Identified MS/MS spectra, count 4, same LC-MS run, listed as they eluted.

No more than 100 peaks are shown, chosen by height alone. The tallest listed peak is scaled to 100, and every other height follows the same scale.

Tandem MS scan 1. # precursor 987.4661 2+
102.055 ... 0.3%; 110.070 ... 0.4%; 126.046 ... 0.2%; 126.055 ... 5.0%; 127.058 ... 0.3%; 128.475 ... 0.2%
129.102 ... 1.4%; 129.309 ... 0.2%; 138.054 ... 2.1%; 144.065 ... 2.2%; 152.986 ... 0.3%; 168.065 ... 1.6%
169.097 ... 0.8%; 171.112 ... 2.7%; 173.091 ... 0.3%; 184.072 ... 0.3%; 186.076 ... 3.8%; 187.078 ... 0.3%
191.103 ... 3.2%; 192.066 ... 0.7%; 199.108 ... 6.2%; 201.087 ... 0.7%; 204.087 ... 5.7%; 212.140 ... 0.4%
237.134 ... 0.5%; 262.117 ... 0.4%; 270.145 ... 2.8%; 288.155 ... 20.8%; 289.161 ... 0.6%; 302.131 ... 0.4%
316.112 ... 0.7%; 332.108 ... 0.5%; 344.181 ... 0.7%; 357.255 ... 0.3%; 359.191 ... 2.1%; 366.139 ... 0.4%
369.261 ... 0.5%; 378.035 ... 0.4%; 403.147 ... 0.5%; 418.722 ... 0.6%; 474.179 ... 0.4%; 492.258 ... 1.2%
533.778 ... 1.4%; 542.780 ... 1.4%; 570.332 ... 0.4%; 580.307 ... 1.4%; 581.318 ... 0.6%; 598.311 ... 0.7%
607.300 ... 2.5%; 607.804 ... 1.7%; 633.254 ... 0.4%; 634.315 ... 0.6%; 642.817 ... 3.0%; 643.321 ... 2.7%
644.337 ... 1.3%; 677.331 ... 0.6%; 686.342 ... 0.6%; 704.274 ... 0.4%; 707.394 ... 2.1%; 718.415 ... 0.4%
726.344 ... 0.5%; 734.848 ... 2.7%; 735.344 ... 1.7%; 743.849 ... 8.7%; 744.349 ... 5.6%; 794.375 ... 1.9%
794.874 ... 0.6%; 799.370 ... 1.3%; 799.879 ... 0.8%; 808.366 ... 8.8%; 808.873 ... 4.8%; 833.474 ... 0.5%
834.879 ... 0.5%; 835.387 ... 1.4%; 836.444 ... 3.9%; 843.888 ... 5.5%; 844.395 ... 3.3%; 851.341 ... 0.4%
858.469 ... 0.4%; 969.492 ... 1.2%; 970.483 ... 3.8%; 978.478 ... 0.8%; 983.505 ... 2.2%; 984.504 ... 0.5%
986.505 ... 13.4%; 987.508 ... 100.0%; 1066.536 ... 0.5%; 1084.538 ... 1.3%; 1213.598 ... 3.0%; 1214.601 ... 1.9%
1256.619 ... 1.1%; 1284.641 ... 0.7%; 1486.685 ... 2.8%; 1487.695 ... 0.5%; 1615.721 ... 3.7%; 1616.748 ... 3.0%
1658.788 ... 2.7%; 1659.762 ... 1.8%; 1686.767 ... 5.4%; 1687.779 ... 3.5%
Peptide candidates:
#1 IVRNSHEFTEASDEAPTA (0.99)
What each peak is: 102.06 -> E immonium | 110.07 -> H immonium | 169.10 -> internal AP | 171.11 -> internal PT-CO | 173.09 -> y2-H2O | 191.10 -> y2 | 199.11 -> internal PT | 201.09 -> internal EA | 270.15 -> y3-H2O | 288.16 -> y3 | 289.16 -> y3 13C | 316.11 -> internal DEA | 332.11 -> internal SDE | 359.19 -> y4 | 369.26 -> b3 | 403.15 -> internal EASD | 533.78 -> b9-H2O++ | 542.78 -> b9++ | 570.33 -> b5 | 607.30 -> b10++ | 607.80 -> b10++ 13C | 634.32 -> b11-NH3++ | 642.82 -> b11++ | 643.32 -> b11++ 13C | 677.33 -> b12-H2O++ | 686.34 -> b12++ | 707.39 -> b6 | 734.85 -> b13-H2O++ | 735.34 -> b13-H2O++ 13C | 743.85 -> b13++ | 744.35 -> b13++ 13C | 799.37 -> b14-H2O++ | 808.37 -> b14++ | 808.87 -> b14++ 13C | 834.88 -> b15-H2O++ | 835.39 -> b15-NH3++ | 836.44 -> b7 | 843.89 -> b15++ | 844.40 -> b15++ 13C | 983.51 -> b8 | 984.50 -> b8 13C | 1066.54 -> b9-H2O | 1084.54 -> b9 | 1213.60 -> b10 | 1214.60 -> b10 13C | 1284.64 -> b11 | 1486.69 -> b13 | 1487.70 -> b13 13C | 1615.72 -> b14 | 1686.77 -> b15 | 1687.78 -> b15 13C

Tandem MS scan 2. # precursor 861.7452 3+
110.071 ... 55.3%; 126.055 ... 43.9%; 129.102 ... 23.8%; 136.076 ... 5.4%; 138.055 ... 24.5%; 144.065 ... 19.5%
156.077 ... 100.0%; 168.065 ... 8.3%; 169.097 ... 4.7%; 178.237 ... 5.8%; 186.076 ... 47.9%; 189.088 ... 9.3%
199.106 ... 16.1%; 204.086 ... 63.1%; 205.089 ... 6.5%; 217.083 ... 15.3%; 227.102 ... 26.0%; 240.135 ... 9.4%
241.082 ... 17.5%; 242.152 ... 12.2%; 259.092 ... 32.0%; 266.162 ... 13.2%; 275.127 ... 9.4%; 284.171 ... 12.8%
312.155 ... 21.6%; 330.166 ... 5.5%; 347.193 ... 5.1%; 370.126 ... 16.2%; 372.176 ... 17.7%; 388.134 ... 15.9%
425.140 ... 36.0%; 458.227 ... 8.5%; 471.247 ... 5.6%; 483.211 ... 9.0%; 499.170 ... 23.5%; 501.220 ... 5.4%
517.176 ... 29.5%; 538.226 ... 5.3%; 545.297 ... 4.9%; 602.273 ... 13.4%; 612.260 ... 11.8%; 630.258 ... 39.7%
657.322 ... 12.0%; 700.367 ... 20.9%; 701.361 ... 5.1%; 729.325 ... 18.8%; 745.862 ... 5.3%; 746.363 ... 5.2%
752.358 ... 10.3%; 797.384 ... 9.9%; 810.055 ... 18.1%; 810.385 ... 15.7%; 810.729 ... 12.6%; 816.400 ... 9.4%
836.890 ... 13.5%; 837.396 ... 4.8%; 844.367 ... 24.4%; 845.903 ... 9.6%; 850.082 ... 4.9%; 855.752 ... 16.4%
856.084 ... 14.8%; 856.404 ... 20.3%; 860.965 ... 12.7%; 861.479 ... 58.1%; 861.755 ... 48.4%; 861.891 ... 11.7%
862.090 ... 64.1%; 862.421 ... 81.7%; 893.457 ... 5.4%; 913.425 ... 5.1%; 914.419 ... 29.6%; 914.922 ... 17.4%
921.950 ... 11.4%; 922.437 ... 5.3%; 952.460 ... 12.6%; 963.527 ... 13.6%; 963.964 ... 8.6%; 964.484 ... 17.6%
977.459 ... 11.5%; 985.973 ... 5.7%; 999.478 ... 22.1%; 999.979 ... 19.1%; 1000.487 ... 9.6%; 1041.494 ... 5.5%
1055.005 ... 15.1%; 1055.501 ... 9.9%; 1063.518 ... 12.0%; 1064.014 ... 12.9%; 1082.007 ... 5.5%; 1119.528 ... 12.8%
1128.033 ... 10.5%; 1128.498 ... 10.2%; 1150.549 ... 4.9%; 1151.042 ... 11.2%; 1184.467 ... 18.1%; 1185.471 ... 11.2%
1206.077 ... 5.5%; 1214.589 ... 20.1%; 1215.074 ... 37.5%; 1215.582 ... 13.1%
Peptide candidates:
#1 DTLQQAVHEATGHKDHDHAAHKH (0.99)
What each peak is: 110.07 -> H immonium | 156.08 -> y1 | 189.09 -> a2 | 217.08 -> b2 | 266.16 -> y2-H2O | 284.17 -> y2 | 312.16 -> b3-H2O | 330.17 -> b3 | 458.23 -> b4 | 657.32 -> b6 | 700.37 -> y6 | 745.86 -> y13++ | 746.36 -> y13++ 13C | 797.38 -> y7-H2O | 816.40 -> b15++ | 836.89 -> y15-H2O++ | 837.40 -> y15-H2O++ 13C | 845.90 -> y15++ | 855.75 -> prec-H2O+++ | 856.08 -> prec-H2O+++ 13C | 861.76 -> prec+++ | 862.09 -> prec+++ 13C | 862.42 -> prec+++ 13C2 | 893.46 -> b8 | 914.42 -> y16++ | 914.92 -> y16++ 13C | 952.46 -> y8 | 963.96 -> y17++ | 999.48 -> y18++ | 999.98 -> y18++ 13C | 1000.49 -> y18++ 13C2 | 1055.01 -> y19-NH3++ | 1055.50 -> y19-NH3++ 13C | 1063.52 -> y19++ | 1064.01 -> y19++ 13C | 1082.01 -> b20++ | 1150.55 -> b21++ | 1151.04 -> b21++ 13C | 1206.08 -> b22-NH3++ | 1214.59 -> b22++

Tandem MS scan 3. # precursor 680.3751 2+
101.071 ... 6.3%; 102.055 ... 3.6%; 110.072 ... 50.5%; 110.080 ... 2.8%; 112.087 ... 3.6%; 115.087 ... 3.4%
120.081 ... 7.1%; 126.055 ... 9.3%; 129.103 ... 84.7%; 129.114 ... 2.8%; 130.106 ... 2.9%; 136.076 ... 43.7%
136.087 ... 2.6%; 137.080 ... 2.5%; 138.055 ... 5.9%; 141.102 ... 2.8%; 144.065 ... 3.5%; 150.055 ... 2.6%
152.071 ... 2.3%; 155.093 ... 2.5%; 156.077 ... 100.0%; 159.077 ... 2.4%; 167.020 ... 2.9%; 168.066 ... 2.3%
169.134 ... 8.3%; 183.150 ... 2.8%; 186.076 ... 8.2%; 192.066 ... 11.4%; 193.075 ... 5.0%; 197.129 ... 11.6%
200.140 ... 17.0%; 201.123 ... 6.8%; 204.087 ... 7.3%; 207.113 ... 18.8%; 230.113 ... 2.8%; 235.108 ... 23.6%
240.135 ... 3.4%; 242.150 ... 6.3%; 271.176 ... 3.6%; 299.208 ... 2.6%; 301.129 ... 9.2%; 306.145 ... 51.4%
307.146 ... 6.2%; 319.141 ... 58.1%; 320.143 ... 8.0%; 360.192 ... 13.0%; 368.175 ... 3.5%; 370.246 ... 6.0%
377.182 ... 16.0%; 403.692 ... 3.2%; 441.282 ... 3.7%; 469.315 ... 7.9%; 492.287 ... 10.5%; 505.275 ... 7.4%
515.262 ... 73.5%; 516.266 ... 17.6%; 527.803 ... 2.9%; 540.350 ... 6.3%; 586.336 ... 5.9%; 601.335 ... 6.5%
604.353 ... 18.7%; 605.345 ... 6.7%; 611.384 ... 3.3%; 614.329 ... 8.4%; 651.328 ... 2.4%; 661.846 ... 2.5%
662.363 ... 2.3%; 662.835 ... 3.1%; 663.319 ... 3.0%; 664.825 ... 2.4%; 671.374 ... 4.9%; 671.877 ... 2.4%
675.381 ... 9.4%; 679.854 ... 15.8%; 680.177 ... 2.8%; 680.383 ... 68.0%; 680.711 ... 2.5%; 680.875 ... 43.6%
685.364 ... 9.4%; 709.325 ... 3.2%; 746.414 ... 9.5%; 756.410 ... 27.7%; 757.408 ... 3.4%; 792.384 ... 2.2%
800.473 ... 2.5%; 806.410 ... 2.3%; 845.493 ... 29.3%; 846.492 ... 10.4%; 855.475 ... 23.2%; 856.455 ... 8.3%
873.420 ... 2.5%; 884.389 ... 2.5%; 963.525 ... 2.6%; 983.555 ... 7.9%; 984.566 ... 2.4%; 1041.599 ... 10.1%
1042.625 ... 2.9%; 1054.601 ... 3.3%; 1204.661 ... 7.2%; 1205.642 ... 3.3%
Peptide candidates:
#1 AYAAKVAAVPVYH (0.99)
What each peak is: 110.07 -> H immonium | 136.08 -> Y immonium | 137.08 -> Y immonium 13C | 156.08 -> y1 | 169.13 -> internal VP-CO | 197.13 -> internal VP | 200.14 -> internal AK | 207.11 -> a2 | 235.11 -> b2 | 242.15 -> internal VAA | 271.18 -> internal AAK | 299.21 -> internal AKV | 301.13 -> y2-H2O | 306.15 -> b3 | 307.15 -> b3 13C | 319.14 -> y2 | 320.14 -> y2 13C | 360.19 -> internal PVY | 370.25 -> internal AAKV | 377.18 -> b4 | 492.29 -> y9++ | 505.28 -> b5 | 515.26 -> y4 | 516.27 -> y4 13C | 527.80 -> y10++ | 586.34 -> b6-H2O | 604.35 -> b6 | 614.33 -> y5 | 671.37 -> prec-H2O++ | 671.88 -> prec-H2O++ 13C | 675.38 -> b7 | 685.36 -> y6 | 746.41 -> b8 | 756.41 -> y7 | 757.41 -> y7 13C | 845.49 -> b9 | 846.49 -> b9 13C | 855.48 -> y8 | 983.56 -> y9 | 984.57 -> y9 13C | 1041.60 -> b11 | 1054.60 -> y10 | 1204.66 -> b12

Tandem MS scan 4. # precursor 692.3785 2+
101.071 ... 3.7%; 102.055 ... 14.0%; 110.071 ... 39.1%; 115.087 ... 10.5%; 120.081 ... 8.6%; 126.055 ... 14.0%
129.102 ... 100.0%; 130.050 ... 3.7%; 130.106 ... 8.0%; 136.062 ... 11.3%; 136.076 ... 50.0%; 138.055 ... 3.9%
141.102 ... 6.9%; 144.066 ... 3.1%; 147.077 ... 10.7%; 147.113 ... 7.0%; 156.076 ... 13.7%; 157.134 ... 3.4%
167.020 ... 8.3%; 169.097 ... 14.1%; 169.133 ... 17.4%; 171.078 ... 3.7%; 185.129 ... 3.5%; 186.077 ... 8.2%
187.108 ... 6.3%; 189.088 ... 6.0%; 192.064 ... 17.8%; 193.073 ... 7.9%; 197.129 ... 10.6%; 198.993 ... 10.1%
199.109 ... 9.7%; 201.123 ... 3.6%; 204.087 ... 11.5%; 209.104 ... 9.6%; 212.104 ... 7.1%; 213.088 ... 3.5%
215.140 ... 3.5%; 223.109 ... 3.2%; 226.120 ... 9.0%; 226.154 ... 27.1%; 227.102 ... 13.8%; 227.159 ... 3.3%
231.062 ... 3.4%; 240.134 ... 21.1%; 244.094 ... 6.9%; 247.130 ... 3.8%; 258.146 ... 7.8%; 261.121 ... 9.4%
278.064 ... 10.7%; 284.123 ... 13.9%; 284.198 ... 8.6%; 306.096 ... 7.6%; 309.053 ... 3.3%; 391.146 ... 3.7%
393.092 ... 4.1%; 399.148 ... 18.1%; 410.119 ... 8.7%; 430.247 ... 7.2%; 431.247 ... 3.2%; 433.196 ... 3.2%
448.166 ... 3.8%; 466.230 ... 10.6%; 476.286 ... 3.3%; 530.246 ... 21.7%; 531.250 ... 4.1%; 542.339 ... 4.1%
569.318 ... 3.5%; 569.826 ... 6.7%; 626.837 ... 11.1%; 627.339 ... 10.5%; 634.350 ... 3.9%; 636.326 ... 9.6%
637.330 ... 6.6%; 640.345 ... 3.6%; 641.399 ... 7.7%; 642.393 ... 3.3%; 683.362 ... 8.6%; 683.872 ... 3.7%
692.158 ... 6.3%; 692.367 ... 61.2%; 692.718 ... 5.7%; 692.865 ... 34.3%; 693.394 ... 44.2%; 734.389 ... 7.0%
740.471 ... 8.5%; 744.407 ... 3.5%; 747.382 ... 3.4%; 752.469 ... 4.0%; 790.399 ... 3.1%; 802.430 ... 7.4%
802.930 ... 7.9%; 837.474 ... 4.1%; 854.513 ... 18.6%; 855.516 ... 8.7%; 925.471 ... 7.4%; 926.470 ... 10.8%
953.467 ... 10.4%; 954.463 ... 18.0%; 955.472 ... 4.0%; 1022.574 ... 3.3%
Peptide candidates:
#1 KEKGVVVNPADDI (0.90)
What each peak is: 102.06 -> E immonium | 240.13 -> b2-H2O | 247.13 -> y2 | 258.15 -> b2 | 433.20 -> y4 | 476.29 -> b9++ | 530.25 -> y5 | 531.25 -> y5 13C | 569.32 -> b11++ | 626.84 -> b12++ | 627.34 -> b12++ 13C | 641.40 -> b6 | 683.87 -> prec-NH3++ | 740.47 -> b7 | 854.51 -> b8 | 855.52 -> b8 13C

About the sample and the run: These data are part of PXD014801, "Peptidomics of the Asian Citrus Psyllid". Sample source (organism): Diaphorina citri. Peptides extracted with phenol, chloroform/methanol or TCA/acetone methods, separated by centrifugal ultrafiltration, desalted, and analysed by high-resolution LC-MS/MS on an Orbitrap Fusion Lumos. The peptides under study were measured in the absence of a protease digestion step. The mass spectrometer was Orbitrap Fusion Lumos.